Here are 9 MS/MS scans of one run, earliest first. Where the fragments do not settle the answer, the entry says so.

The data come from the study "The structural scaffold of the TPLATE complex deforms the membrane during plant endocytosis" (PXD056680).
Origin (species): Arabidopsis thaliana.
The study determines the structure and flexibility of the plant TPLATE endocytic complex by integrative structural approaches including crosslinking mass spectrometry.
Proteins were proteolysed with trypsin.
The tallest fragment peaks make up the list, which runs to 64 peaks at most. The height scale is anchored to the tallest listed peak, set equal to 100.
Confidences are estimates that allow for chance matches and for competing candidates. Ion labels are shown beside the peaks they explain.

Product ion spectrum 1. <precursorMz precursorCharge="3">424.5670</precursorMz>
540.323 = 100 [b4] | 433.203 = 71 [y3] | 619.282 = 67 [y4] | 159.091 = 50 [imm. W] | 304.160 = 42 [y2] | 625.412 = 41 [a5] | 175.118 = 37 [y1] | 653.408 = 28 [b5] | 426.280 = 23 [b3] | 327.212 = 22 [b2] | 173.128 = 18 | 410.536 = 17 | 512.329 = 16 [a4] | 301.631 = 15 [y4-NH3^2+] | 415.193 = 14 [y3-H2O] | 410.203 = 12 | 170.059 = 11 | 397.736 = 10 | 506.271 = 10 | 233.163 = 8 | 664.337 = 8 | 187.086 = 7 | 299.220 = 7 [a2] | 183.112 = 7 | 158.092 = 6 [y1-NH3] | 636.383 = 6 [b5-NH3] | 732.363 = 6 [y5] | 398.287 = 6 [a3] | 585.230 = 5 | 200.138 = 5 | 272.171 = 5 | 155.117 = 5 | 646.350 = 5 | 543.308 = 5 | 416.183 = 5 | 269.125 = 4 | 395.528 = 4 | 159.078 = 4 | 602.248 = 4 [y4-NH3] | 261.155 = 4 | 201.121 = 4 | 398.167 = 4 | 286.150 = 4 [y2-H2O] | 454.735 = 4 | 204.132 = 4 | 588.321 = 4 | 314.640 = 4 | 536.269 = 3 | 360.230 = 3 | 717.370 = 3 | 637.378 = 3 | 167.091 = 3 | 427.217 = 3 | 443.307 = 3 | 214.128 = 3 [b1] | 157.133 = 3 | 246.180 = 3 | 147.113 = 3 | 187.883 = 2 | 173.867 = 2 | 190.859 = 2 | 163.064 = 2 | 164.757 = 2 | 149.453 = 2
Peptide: [Carbamidomethyl]-RLVNIWEER
Match confidence: good
Modifications: carbamidomethylation on the N-terminus
Precursor mass error: +0.7 ppm
Backbone bonds with an ion: 8 of 8
Measured neutral mass: 1270.679 Da

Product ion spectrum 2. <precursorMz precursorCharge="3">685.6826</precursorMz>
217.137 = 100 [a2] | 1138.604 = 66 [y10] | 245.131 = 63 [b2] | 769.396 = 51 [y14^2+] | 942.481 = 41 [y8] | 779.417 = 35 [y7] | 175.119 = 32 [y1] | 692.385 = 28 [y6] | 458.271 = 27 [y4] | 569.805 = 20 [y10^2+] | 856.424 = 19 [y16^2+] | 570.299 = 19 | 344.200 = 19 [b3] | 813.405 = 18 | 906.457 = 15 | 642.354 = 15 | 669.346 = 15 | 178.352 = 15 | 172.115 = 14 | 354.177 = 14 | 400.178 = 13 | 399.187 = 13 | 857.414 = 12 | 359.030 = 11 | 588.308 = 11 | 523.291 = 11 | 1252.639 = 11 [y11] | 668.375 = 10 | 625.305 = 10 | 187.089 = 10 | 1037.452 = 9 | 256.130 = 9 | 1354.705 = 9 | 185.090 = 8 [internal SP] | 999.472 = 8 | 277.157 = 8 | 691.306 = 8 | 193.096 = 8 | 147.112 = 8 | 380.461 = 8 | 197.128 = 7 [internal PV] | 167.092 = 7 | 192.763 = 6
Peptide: MIVSSPSTNPVYSPHPSVR
Match confidence: firm
Modifications: none
Precursor mass error: +0.2 ppm
Backbone bonds with an ion: 10 of 18
Measured neutral mass: 2054.026 Da
Termini: one end was not made by the enzyme

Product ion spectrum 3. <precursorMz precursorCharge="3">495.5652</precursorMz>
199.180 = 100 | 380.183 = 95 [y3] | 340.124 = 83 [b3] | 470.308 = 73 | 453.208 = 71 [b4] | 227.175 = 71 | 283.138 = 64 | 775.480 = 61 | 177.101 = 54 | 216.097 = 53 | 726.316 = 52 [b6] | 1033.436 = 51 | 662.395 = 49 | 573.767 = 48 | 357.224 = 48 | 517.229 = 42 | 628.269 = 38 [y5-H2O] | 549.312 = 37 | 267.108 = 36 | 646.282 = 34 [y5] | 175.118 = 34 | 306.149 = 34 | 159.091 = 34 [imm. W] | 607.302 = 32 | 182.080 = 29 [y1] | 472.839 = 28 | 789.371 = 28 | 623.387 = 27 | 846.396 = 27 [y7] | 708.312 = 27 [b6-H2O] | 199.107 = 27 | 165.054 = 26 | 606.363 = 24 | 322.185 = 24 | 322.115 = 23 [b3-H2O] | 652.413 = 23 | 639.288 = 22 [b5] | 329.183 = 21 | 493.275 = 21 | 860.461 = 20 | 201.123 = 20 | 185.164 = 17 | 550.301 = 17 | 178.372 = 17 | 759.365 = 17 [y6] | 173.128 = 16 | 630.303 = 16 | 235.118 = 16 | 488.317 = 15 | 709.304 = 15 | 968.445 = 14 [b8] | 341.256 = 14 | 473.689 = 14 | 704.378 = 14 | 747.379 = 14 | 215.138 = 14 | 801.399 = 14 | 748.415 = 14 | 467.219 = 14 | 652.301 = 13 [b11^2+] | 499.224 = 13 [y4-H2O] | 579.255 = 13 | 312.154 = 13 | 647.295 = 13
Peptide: DSHIWSIEHPTY
Match confidence: firm
Modifications: none
Precursor mass error: +0.4 ppm
Backbone bonds with an ion: 8 of 11
Measured neutral mass: 1483.674 Da
Termini: one end was not made by the enzyme

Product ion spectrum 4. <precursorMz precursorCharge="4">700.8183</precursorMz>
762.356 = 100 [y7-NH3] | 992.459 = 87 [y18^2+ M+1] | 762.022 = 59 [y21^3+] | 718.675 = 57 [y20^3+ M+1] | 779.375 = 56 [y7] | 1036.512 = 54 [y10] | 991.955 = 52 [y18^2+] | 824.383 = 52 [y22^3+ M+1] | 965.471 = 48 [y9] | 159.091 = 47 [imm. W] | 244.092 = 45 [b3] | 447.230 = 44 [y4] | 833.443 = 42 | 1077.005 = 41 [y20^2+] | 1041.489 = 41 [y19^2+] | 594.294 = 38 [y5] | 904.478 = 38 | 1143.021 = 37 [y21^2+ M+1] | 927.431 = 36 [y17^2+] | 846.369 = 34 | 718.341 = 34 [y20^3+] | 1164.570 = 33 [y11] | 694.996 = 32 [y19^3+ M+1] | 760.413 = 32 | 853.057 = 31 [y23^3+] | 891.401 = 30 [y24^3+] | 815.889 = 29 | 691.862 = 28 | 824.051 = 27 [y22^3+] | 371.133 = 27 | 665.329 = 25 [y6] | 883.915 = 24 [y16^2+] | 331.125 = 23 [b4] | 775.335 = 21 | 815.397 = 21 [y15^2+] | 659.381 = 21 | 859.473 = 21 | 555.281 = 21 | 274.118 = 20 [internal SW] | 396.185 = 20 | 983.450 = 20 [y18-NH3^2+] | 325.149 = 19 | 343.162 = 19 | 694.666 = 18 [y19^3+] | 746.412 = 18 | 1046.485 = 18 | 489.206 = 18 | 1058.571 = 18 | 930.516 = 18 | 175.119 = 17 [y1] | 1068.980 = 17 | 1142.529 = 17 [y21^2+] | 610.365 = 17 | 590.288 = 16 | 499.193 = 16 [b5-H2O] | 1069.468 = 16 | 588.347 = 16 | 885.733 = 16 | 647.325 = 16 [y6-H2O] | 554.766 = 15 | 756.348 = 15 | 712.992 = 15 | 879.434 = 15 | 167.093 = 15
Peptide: GADSWMAVESHAAEH[Carbamidomethyl]QASVNAFSNAR
Match confidence: tentative
Could also be: GADSWMAVESH[Carbamidomethyl]AAEHQASVNAFSNAR - speculative; GADSWMAVESHAAE[Carbamidomethyl]HQASVNAFSNAR - speculative
Measured neutral mass: 2799.244 Da

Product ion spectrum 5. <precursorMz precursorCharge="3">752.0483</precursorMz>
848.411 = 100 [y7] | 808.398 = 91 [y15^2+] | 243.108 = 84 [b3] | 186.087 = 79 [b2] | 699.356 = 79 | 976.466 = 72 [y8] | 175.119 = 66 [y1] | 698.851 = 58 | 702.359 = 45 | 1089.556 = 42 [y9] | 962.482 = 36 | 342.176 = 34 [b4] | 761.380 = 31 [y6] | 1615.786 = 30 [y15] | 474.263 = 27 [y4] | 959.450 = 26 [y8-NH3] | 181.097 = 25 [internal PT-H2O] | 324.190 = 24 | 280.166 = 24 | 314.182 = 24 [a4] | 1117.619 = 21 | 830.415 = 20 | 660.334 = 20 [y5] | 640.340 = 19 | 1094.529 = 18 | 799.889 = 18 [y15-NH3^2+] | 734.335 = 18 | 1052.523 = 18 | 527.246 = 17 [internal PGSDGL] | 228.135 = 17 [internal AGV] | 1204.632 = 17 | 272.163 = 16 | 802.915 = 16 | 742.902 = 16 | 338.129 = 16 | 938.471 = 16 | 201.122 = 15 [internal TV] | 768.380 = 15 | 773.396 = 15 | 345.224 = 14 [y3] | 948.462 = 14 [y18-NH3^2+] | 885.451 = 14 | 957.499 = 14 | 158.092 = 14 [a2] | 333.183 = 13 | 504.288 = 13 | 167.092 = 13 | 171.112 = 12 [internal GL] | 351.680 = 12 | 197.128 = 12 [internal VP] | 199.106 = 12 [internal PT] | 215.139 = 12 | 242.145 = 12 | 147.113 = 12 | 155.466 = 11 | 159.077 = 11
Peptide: NAGVPTVPGSDGLLQSTE[Carbamidomethyl]EAVR
Match confidence: fair
Could also be: NAGVPTVPGSDGLLQSTEE[Carbamidomethyl]AVR - speculative
Measured neutral mass: 2253.123 Da

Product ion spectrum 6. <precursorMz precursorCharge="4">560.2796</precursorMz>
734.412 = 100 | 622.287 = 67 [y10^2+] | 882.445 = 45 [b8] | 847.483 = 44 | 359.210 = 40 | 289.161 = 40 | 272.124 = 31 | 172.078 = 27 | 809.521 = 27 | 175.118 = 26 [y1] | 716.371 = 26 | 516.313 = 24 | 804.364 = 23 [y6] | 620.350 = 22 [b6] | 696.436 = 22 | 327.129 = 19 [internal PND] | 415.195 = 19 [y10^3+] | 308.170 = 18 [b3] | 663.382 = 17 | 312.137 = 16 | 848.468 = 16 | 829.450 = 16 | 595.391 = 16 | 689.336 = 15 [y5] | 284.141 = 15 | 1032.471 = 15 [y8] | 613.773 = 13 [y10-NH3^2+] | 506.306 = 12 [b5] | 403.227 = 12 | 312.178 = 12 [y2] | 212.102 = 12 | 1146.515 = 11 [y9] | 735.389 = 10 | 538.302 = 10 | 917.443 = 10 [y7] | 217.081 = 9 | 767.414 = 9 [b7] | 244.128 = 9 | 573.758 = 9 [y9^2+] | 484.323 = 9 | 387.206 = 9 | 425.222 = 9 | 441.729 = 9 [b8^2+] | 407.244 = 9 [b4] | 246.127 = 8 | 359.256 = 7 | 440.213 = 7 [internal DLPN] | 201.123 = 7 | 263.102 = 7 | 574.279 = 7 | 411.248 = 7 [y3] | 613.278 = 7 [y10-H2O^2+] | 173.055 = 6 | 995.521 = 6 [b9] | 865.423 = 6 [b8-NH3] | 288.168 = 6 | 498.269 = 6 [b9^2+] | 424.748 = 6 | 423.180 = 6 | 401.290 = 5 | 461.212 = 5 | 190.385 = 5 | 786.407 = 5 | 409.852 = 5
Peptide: VAHVVNFDLPNDIDDYVHR
Match confidence: firm
Modifications: none
Precursor mass error: +1.2 ppm
Backbone bonds with an ion: 15 of 18
Measured neutral mass: 2237.089 Da
Termini: one end was not made by the enzyme

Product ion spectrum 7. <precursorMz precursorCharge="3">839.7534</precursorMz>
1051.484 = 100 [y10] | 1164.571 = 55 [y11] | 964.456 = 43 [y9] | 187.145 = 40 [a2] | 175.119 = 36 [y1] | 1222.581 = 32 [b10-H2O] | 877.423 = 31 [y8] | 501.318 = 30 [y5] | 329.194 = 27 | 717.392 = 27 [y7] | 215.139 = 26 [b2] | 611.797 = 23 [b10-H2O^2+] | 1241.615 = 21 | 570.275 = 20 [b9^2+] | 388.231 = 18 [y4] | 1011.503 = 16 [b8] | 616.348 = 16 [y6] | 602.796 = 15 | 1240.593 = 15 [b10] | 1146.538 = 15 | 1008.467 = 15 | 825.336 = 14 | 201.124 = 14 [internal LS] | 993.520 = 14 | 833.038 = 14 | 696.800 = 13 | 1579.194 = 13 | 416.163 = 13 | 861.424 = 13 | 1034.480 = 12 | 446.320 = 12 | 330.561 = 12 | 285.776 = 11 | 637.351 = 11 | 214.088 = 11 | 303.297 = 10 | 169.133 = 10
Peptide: TLTWLH[Carbamidomethyl]SDQTILSSC[Carbamidomethyl]TDIGGVR
Match confidence: tentative
Could also be: TLTWLHSD[Carbamidomethyl]QTILSSC[Carbamidomethyl]TDIGGVR - speculative
Measured neutral mass: 2516.238 Da

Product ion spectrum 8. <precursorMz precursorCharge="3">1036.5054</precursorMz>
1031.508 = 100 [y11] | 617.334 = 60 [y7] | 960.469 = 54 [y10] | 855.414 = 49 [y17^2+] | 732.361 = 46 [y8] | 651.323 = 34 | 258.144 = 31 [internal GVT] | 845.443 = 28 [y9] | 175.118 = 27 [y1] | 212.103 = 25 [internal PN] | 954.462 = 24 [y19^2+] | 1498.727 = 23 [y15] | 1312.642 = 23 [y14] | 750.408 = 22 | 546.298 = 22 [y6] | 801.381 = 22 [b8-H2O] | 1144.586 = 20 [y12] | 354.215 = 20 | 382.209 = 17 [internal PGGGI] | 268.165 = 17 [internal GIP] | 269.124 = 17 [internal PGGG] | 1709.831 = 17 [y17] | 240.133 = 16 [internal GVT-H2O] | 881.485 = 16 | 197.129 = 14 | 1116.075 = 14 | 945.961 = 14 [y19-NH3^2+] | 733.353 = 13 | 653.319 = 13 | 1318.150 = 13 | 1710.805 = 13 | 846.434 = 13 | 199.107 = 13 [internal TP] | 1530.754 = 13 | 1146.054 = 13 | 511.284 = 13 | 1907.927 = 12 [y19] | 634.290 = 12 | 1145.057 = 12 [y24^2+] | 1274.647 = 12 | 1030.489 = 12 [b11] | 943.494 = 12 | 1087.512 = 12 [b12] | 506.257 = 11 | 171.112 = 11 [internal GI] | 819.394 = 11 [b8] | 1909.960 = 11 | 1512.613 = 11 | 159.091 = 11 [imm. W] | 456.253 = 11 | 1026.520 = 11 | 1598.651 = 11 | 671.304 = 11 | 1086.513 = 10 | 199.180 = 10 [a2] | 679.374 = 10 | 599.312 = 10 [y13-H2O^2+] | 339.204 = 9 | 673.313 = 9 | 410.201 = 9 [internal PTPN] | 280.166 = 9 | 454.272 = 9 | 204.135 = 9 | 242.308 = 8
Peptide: ILSDTGMTPGGGIPTPNWD[Dehydrated]ALADIDAGGGVTR
Match confidence: tentative
Measured neutral mass: 3106.494 Da

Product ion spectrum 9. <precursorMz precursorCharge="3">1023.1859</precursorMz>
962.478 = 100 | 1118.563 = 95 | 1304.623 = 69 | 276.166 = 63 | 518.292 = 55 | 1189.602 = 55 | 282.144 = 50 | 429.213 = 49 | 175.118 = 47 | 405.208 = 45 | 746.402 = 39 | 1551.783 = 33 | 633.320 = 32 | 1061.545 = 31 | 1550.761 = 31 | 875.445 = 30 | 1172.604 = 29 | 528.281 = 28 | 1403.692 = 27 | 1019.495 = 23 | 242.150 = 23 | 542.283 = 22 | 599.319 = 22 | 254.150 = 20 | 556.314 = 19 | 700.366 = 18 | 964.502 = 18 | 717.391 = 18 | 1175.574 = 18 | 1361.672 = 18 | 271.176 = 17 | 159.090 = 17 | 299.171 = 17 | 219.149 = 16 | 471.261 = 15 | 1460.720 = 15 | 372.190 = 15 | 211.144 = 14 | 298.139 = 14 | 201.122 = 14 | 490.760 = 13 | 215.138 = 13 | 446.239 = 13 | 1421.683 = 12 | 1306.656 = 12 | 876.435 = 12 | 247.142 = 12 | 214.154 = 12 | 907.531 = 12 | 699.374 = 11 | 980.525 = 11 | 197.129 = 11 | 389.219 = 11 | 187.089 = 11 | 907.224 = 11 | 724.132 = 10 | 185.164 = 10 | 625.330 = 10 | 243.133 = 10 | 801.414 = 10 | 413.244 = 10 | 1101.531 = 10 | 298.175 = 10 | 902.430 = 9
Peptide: no confident match
Measured neutral mass: 3066.536 Da